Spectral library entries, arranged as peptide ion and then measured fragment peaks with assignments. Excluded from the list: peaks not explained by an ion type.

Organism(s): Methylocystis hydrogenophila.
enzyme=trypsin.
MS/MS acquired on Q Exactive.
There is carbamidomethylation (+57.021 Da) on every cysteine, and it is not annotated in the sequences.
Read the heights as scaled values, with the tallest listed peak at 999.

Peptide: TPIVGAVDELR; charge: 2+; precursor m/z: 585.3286
	84.045 <61> = immonium E-H2O
	86.097 <999> = immonium L/I
	102.055 <44> = immonium E
	171.113 <294> = a2
	175.119 <136> = y1
	183.149 <275> = internal PI-CO
	185.165 <138> = internal IV-CO
	199.108 <351> = b2
	211.144 <235> = internal PI
	213.160 <47> = internal IV
	288.203 <153> = y2
	294.181 <64> = b3-H2O
	310.212 <90> = internal PIV
	312.192 <399> = b3
	383.266 <75> = a4
	411.262 <108> = b4
	417.245 <112> = y3
	532.274 <53> = y4
	534.807 <112> = y10 2+
	631.341 <74> = y5
	702.381 <108> = y6
	759.398 <957> = y7
	858.466 <760> = y8
	971.550 <295> = y9
Estimated probability: 99%

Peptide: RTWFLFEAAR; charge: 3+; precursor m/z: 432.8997
	102.055 <47> = immonium E
	112.087 <30> = immonium R-NH3
	120.081 <999> = immonium F
	157.108 <25> = y1-H2O
	158.092 <73> = y1-NH3
	175.119 <212> = y1
	229.131 <53> = y2-NH3
	241.129 <17> = b2-NH3
	246.156 <99> = y2
	249.124 <87> = internal FE-CO
	258.156 <27> = b2
	277.118 <84> = internal FE
	297.155 <47> = y5 2+
	300.167 <47> = y3-NH3
	317.193 <437> = y3
	348.156 <34> = internal FEA
	416.240 <39> = a3
	428.225 <81> = y4-H2O
	444.236 <122> = b3
	446.236 <555> = y4
	563.308 <341> = a4
	575.295 <21> = y5-H2O
	591.304 <735> = b4
	593.304 <759> = y5
	676.393 <224> = a5
	704.388 <364> = b5
	706.389 <138> = y6
	823.458 <46> = a6
	851.459 <57> = b6
Estimated probability: 99%

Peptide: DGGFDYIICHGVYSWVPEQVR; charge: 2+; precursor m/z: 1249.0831
	175.119 <149> = y1
	230.077 <27> = b3
	402.245 <62> = y3
	474.162 <67> = b5-H2O
	492.172 <131> = b5
	611.316 <101> = y5-NH3
	627.242 <60> = a6
	628.341 <999> = y5
	637.229 <59> = b6-H2O
	655.234 <230> = b6
	727.409 <193> = y6
	728.869 <70> = y12 2+
	740.325 <54> = b13-H2O 2+
	750.310 <60> = b7-H2O
	768.320 <239> = b7
	808.886 <24> = y13 2+
	865.431 <110> = y14 2+
	881.393 <95> = b8
	913.492 <115> = y7
	921.971 <88> = y15 2+
	1000.519 <254> = y8
	1003.501 <178> = y16 2+
	1041.444 <28> = b9
	1061.015 <27> = y17 2+
	1150.505 <58> = a10
	1163.583 <384> = y9
	1178.487 <90> = b10
	1191.581 <118> = y20 2+
	1235.507 <94> = b11
	1240.584 <189> = precursor-NH3 2+
	1262.660 <112> = y10
	1306.596 <51> = a12
	1319.674 <582> = y11
	1334.582 <162> = b12
	1456.733 <360> = y12
	1497.652 <93> = b13
	1566.684 <25> = b14-H2O
	1616.767 <516> = y13
	1729.849 <349> = y14
	1752.770 <57> = b15-H2O
	1869.825 <259> = b16
	2005.984 <29> = y16
Estimated probability: 99%

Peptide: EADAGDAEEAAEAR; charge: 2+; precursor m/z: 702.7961
	102.055 <93> = a1
	129.066 <35> = internal AG
	159.076 <78> = internal AD-CO
	173.092 <264> = a2
	175.119 <164> = y1
	183.076 <262> = b2-H2O
	187.072 <207> = internal AD
	201.087 <145> = b2
	244.092 <137> = internal DAG
	246.156 <279> = y2
	258.108 <63> = internal ADA
	298.103 <613> = b3-H2O
	316.114 <256> = b3
	359.118 <108> = internal DAGD
	369.140 <241> = b4-H2O
	373.134 <35> = internal GDAE
	375.197 <118> = y3
	387.149 <44> = b4
	426.160 <108> = b5-H2O
	444.170 <46> = b5
	446.235 <191> = y4
	517.273 <313> = y5
	541.188 <181> = b6-H2O
	559.196 <50> = b6
	612.228 <79> = b7-H2O
	628.303 <35> = y6-H2O
	646.315 <469> = y6
	757.345 <45> = y7-H2O
	759.273 <37> = b8
	775.357 <546> = y7
	846.394 <641> = y8
	961.420 <441> = y9
	1000.424 <50> = y10-H2O
	1018.443 <999> = y10
	1089.480 <348> = y11
	1204.507 <286> = y12
Estimated probability: 99%

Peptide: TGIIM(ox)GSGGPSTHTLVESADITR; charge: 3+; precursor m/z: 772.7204
	159.077 <99> = b2
	175.119 <126> = y1
	244.164 <70> = a3
	261.125 <121> = internal IM(ox)
	272.160 <741> = b3
	357.251 <72> = a4
	385.247 <146> = b4
	389.251 <181> = y3
	504.282 <86> = y4
	532.281 <74> = b5
	612.325 <72> = y11-H2O 2+
	621.321 <56> = y11 2+
	662.348 <206> = y6
	663.341 <57> = y12-NH3 2+
	676.330 <53> = b7
	682.338 <124> = y20 3+
	751.384 <89> = precursor-CH4SO 3+
	763.894 <161> = y14 2+
	791.389 <306> = y7
	811.904 <57> = y16-H2O 2+
	820.916 <234> = y16 2+
	864.432 <191> = y17 2+
	883.940 <221> = y18-H2O 2+
	890.457 <351> = y8
	892.942 <999> = y18 2+
	934.461 <338> = y19-CH4SO 2+
	957.456 <108> = y19-H2O 2+
	966.460 <789> = y19 2+
	991.006 <168> = y20-CH4SO 2+
	1003.542 <241> = y9
	1023.004 <278> = y20 2+
	1104.588 <293> = y10
	1241.653 <141> = y11
	1342.685 <54> = y12
Estimated probability: 99%

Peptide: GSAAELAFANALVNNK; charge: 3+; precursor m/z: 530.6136
	117.066 <108> = a2
	120.081 <999> = immonium F
	127.050 <53> = b2-H2O
	129.102 <176> = y1-H2O
	143.082 <123> = internal AA
	145.061 <145> = b2
	147.113 <68> = y1
	157.133 <87> = internal LA-CO
	158.092 <85> = internal AN-CO
	173.092 <53> = internal AE-CO
	185.128 <111> = internal LA
	186.087 <201> = internal AN
	191.118 <202> = internal AF-CO
	198.087 <412> = b3-H2O
	201.087 <152> = internal AE
	214.119 <68> = internal VN
	215.139 <106> = internal EL-CO
	216.098 <154> = b3
	219.113 <184> = internal AF
	229.094 <54> = internal NN
	243.132 <67> = internal EL
	244.129 <88> = y2-NH3
	257.124 <82> = internal ANA
	259.140 <69> = a4
	261.156 <262> = y2
	272.124 <119> = internal AAE
	287.135 <98> = b4
	299.171 <103> = internal NAL
	314.171 <189> = internal AEL
	333.155 <68> = internal FAN
	358.172 <190> = y3-NH3
	375.198 <604> = y3
	385.209 <104> = internal AAEL
	398.167 <78> = b5-H2O
	404.193 <71> = internal AFAN
	416.176 <71> = b5
	457.241 <77> = y4-NH3
	474.267 <909> = y4
	511.251 <89> = b6-H2O
	582.288 <132> = b7-H2O
	587.352 <564> = y5
	600.299 <171> = b7
	658.390 <312> = y6
	729.355 <71> = b8-H2O
	747.365 <85> = b8
	755.405 <96> = y7-NH3
	772.432 <385> = y7
	826.443 <126> = y8-NH3
	843.468 <283> = y8
	973.505 <66> = y9-NH3
	990.538 <144> = y9
	1061.575 <103> = y10
Estimated probability: 99%